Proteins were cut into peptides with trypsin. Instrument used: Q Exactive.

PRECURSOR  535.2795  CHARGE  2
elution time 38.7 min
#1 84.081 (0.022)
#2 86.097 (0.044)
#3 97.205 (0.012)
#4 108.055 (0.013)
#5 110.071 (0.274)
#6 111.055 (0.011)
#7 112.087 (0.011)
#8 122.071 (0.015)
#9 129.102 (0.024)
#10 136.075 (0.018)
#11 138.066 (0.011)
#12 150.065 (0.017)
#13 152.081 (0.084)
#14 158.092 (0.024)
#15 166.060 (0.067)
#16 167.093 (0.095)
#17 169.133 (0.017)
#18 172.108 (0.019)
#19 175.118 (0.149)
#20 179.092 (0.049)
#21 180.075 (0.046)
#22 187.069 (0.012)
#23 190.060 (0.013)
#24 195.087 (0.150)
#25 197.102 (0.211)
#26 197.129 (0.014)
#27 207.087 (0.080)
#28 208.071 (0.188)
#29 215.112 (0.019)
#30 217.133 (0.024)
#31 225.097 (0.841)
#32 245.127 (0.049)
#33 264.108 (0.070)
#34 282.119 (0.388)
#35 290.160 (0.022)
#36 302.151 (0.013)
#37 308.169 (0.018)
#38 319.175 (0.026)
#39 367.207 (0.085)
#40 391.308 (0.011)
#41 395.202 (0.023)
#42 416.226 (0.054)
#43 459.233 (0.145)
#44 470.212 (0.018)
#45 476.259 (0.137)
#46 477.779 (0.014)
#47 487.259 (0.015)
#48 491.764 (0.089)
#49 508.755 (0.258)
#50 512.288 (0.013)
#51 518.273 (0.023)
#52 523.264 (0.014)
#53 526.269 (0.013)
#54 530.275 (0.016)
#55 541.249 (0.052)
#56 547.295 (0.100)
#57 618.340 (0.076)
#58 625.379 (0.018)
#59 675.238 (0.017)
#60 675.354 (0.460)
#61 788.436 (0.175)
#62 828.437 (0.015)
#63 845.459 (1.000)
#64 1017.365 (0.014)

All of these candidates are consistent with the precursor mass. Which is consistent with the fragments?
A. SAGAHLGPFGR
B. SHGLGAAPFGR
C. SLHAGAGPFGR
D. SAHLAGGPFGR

Candidate B: SHGLGAAPFGR. Looking at matched b and y ions, we get 3 for A, 12 for B, 3 for C and 3 for D.

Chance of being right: 99%
Marked peaks: imm L/I = 86.097, imm H = 110.071, imm R-NH3 = 112.087, y_1-NH3 = 158.092, int HG-CO = 167.093, y_1 = 175.118, int HG = 195.087, a_2 = 197.102, b_2-H2O = 207.087, y_2-NH3 = 215.112, int PF-CO = 217.133, b_2 = 225.097, int PF = 245.127, b_3-H2O = 264.108, b_3 = 282.119, int PFG = 302.151, int HGL = 308.169, a_4 = 367.207, b_4 = 395.202, y_4-NH3 = 459.233, y_4 = 476.259, y_10 2+ = 491.764, b_6 = 523.264, p-H2O 2+ = 526.269, y_5-NH3 = 530.275, y_5 = 547.295, y_6 = 618.340, y_7 = 675.354, y_8 = 788.436, y_9-NH3 = 828.437, y_9 = 845.459